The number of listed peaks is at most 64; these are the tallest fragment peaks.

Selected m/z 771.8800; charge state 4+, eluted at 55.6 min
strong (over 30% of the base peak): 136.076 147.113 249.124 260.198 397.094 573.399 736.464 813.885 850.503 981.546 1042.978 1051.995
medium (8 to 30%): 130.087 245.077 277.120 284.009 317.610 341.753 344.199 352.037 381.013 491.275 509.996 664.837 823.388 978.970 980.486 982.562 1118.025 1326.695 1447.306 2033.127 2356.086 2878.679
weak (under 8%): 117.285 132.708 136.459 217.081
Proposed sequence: EFIAN[Deamidated]HPDYKQDSVITDEMNYSLILK 55%; alternatively EFIANHPDYKQ[Deamidated]DSVITDEMNYSLILK 35%
The site of the modification is ambiguous.
From protein: Glutamate--cysteine ligase catalytic subunit (GCLC, P48506)
Measured neutral mass: 3083.491 Da
Fragment matches, taking the likeliest candidate:
y1-NH3 130.087
imm. Y 136.076
y1 147.113
internal TD 217.081
internal DE 245.077
a2 249.124
y2 260.198
b2 277.120
y8^2 491.275
y5 573.399
y6 736.464
b14^2 823.388
y7 850.503
b17-H2O^2 978.970
y8 981.546

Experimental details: Material from Homo sapiens was analysed. The protein sample was treated with trypsin for digestion. Fragmentation was carried out by HCD.